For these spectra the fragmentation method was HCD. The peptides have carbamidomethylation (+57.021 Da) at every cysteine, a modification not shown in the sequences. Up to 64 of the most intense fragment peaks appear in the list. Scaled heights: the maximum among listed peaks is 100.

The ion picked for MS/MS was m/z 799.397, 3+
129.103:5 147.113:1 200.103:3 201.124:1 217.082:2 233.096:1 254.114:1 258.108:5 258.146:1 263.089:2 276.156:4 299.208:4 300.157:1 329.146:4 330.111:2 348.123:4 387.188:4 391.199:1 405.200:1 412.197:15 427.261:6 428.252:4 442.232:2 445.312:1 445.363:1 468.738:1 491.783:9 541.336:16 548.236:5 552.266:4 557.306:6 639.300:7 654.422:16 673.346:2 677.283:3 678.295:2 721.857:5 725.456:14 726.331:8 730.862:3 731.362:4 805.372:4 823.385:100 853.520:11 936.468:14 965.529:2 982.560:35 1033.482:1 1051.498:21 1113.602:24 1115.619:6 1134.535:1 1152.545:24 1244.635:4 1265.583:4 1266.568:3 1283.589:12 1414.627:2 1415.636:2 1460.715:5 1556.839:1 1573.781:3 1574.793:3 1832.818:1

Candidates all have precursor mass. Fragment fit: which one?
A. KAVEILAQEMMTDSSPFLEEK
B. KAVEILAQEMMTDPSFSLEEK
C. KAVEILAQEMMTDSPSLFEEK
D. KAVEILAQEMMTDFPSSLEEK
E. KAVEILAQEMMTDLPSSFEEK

The answer is E. Count the b and y ions that match: 25 for A, 25 for B, 26 for C, 25 for D and 30 for E.

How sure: firm, 99%
What each peak is: y7 = 823.385, b9 = 982.560, y10 = 1152.545, b10 = 1113.602, y9 = 1051.498, b5 = 541.336, b6 = 654.422, y7++ = 412.197, b7 = 725.456, y8 = 936.468, y11 = 1283.589, b8 = 853.520, b9++ = 491.783, y6 = 726.331, y5 = 639.300, b10++ = 557.306, b8++ = 427.261, b13 = 1460.715, y1-H2O = 129.103, int(QE) = 258.108, b13-H2O++ = 721.857, int(PSSFE) = 548.236, b11 = 1244.635, y7-H2O = 805.372, b4 = 428.252, y11-H2O = 1265.583, b3 = 299.208, b13++ M+1 = 731.362, int(MTD) = 348.123, y3-H2O = 387.188, y2 = 276.156, y4 = 552.266, int(AQE) = 329.146, y11-NH3 = 1266.568, int(PSSFEE) = 677.283, int(AQ) = 200.103, b13++ = 730.862, y12 M+1 = 1415.636, int(TD) = 217.082, int(MM) = 263.089, b9-NH3 = 965.529, int(LAQE) = 442.232, int(MTD-H2O) = 330.111, y12 = 1414.627, b12++ = 673.346, int(MT) = 233.096, y2-H2O = 258.146, y20++ = 1134.535, int(AVE) = 300.157, y3 = 405.200, y8++ = 468.738, y9-H2O = 1033.482, y1 = 147.113